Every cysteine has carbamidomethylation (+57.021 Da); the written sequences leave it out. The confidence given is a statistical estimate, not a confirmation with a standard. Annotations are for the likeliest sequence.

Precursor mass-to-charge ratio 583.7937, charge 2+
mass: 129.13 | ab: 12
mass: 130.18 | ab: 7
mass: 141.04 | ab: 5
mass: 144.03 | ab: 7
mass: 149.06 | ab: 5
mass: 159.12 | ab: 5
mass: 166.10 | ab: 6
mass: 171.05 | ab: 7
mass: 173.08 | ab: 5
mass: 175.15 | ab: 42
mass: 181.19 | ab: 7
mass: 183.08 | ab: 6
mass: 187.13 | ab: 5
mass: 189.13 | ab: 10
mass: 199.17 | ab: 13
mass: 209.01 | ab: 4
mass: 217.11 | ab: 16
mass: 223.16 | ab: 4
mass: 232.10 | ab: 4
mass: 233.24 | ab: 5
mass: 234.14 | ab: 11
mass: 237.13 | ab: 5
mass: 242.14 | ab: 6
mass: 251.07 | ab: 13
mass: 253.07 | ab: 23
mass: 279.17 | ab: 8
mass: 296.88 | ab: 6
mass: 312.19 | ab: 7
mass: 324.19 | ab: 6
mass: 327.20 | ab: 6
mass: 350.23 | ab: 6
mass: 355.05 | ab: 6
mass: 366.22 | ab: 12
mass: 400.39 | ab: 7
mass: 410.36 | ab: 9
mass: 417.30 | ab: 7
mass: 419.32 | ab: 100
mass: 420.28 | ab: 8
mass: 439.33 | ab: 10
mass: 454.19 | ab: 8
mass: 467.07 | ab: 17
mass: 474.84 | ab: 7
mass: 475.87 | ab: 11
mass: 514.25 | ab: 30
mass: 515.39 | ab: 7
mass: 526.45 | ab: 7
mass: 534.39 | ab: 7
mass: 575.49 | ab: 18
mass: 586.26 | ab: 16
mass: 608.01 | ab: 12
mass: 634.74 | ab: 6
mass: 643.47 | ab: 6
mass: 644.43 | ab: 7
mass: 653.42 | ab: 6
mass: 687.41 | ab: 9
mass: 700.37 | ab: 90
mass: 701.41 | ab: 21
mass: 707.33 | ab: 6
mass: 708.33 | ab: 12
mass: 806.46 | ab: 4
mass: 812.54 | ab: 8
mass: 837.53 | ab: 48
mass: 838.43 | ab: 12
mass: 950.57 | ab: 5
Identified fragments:
| m/z | ion |
|---|---|
| 175.15 | y1+ |
| 189.13 | a2+ |
| 199.17 | b2-H2O+ |
| 217.11 | b2+ |
| 312.19 | b3-H2O+ |
| 410.36 | y7-H2O++ |
| 417.30 | y3+ |
| 419.32 | y7++ |
| 439.33 | a4+ |
| 475.87 | y8++ |
| 514.25 | y4+ |
| 515.39 | y4+ isotope |
| 653.42 | b6+ |
| 700.37 | y6+ |
| 701.41 | y6+ isotope |
| 837.53 | y7+ |
| 838.43 | y7+ isotope |
| 950.57 | y8+ |
Candidate peptides: {"DTLHDAPIER": 0.99}
Modifications: none
Chemical formula: C49H79N15O18
Explained intensity: 55%
Bond coverage: 6 of 9
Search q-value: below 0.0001
Precursor neutral mass: 1165.573 Da
Stretches of unproven order: D1-T2, D5-A6, I8-E9

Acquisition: Sample origin: Mycolicibacterium smegmatis. The sample: material: whole cells; medium: Middlebrook 7H9; time: mid-exponential phase (OD600 0.8); genotype: wild type. Enzyme used for proteolysis: trypsin. The instrument used was Orbitrap Fusion. Low-resolution MS/MS; allow 0.5 m/z on fragment masses.